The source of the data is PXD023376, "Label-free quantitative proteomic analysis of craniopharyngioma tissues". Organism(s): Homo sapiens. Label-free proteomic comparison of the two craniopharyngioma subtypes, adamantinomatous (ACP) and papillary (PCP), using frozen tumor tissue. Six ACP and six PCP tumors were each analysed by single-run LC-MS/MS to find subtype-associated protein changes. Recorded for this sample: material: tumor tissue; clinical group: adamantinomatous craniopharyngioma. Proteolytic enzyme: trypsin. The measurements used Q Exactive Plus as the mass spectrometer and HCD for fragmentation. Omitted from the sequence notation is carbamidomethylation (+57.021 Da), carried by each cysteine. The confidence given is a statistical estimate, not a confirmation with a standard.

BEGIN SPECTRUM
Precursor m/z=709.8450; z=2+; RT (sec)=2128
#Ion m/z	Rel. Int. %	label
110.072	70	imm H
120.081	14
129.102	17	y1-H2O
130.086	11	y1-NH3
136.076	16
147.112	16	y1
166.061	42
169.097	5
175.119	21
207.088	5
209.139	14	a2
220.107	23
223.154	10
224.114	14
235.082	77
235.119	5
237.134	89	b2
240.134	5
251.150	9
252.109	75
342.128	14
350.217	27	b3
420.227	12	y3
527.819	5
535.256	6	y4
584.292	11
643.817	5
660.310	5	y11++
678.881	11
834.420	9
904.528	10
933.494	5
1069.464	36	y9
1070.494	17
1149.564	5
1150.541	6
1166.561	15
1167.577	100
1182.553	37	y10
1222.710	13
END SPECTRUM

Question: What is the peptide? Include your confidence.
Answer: VHISQSTMDCLK
Confidence: 99%